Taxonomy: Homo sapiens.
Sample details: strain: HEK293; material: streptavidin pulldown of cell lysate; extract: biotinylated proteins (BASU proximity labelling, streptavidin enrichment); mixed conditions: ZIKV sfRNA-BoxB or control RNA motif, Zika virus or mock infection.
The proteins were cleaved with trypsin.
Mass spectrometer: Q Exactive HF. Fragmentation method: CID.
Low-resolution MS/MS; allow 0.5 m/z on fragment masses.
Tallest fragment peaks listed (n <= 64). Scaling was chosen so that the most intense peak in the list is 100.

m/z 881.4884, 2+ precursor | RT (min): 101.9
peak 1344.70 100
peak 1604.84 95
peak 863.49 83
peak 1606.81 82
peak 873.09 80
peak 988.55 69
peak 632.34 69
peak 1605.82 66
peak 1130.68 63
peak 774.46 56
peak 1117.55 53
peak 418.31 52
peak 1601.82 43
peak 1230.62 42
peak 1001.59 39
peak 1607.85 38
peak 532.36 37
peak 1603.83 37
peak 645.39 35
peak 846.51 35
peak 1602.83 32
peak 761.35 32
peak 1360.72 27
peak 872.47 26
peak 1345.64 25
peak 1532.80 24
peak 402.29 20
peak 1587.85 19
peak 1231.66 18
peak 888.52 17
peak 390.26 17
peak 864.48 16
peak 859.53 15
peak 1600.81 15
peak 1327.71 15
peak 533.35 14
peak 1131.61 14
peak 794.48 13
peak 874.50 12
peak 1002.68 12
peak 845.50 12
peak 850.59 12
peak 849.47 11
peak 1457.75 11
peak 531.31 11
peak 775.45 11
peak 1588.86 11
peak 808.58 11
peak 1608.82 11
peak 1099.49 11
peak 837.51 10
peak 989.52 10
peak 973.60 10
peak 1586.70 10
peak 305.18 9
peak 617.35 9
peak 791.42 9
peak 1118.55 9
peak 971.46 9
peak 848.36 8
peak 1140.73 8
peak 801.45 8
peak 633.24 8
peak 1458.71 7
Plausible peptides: {"(tmtpro)-LNLENIETENIR": "99%"}
PTMs: a TMTpro tag on the N-terminus
Monoisotopic mass: 1760.9593 Da
Precursor error: +1.7 ppm
Intensity explained: 55%
Bond coverage: 10 of 11
Source protein: Centromere-associated protein E (CENPE, Q02224)
Position in protein: 1658-1669
Taxon: Homo sapiens
Precursor neutral mass: 1760.962 Da
Annotation: 402.29 (y3), 531.31 (y4), 632.34 (y5), 761.35 (y6), 874.50 (y7), 988.55 (y8), 1117.55 (y9), 1230.62 (y10), 1344.70 (y11), 418.31 (b1), 532.36 (b2), 645.39 (b3), 774.46 (b4), 888.52 (b5), 1001.59 (b6), 1130.68 (b7), 1360.72 (b9), 1587.85 (b11), 971.46 (y8-NH3), 1099.49 (y9-H2O), 1327.71 (y11-NH3), 1457.75 (b10-NH3), 390.26 (a1), 617.35 (a3), 973.60 (a6), 872.47 (precursor-H2O++), 533.35 (b2 M+1), 633.24 (y5 M+1), 775.45 (b4 M+1), 989.52 (y8 M+1), 1002.68 (b6 M+1), 1118.55 (y9 M+1), 1131.61 (b7 M+1), 1345.64 (y11 M+1), 1458.71 (b10-NH3 M+1), 1588.86 (b11 M+1)